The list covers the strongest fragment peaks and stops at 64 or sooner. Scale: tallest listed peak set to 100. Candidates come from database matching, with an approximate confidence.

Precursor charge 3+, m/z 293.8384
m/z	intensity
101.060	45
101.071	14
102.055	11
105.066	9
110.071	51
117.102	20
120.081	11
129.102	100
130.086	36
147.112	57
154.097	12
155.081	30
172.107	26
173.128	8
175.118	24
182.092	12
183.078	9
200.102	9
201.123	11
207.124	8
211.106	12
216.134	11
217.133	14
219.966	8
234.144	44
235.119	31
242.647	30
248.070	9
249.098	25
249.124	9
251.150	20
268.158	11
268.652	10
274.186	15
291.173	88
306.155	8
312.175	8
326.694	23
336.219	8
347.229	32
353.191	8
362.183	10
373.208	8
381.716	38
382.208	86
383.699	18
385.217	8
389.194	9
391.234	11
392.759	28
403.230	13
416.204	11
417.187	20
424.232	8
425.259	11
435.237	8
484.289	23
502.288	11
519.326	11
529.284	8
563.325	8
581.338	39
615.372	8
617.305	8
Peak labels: y1 147.112; y2 234.144; y3 347.229; y4 484.289; y4++ 242.647; y5 581.338; y5++ 291.173; y6++ 326.694; y1-H2O 129.102; y1-NH3 130.086; y2-H2O 216.134; y5-H2O 563.325; y7-H2O++ 381.716; y7-NH3++ 382.208; b2-NH3 211.106; int QA-CO 172.107; int LS-CO 173.128; int QA 200.102; int LS 201.123; int PH-CO 207.124; int PH 235.119; int HL 251.150; int APH 306.155; int PHLS 435.237; imm(Q) 101.071; imm(H) 110.071
Sequence: VQAPHLSK
ID confidence: 0.99
Mods: none
Mass error: -4.6 ppm
Bonds covered: 6 of 7
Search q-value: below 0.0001
Protein: Rho GTPase-activating protein 18 (LOC103158731, A0A8C2LG22)
Location: 584-591
Protein's organism: Cricetulus griseus
Order not shown by the fragments: V1-Q2

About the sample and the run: The sample was sourced from Cricetulus griseus. Experimental condition: strain: CHO-K1 (monoclonal antibody producing); material: cells; medium: SFM-II; treatment: temperature shift to 31 °C. Protein digestion was performed with trypsin. Note that the data were acquired on Orbitrap Eclipse with HCD fragmentation.